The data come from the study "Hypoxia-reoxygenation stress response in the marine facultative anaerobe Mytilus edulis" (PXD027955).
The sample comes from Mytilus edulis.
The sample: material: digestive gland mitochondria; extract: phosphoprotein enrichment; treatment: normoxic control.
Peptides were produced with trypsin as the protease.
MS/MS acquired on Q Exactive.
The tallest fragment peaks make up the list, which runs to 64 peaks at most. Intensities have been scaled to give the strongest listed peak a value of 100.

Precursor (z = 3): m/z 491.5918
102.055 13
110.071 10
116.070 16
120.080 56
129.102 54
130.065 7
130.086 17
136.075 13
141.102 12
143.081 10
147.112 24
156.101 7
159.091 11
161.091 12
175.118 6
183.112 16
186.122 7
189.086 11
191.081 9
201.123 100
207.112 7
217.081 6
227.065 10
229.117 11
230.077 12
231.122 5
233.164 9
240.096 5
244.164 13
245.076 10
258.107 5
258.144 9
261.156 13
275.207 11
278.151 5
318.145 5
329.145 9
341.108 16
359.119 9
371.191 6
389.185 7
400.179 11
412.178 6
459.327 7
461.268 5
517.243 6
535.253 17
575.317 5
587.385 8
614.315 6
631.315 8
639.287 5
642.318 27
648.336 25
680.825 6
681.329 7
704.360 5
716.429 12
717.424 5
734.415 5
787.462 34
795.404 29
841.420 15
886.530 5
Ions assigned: 147.11 -> y1 +K; 275.21 -> y2 +K; 459.33 -> y4 +AI; 587.39 -> y5 +Q; 716.43 -> y6 +E; 787.46 -> y7 +A; 886.53 -> y8 +V; 229.12 -> b2 +DL; 129.10 -> y1-H2O; 130.09 -> y1-NH3; 614.32 -> y11-NH3 2+; 201.12 -> a2; 329.15 -> internal DNV; 341.11 -> internal EDN-H2O; 359.12 -> internal EDN; 400.18 -> internal DNVA; 102.06 -> E immonium
Putative peptide: DLEDNVAEQAIKK
Confidence: firm
Mods: none
Molecular formula: C62H105N17O24
Theoretical neutral mass: 1471.7518 Da
Matched intensity: 41%
Backbone bonds with an ion: 8 of 12
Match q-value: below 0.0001
Residues the ladder does not order: D1-L2, E3-N5, A10-I11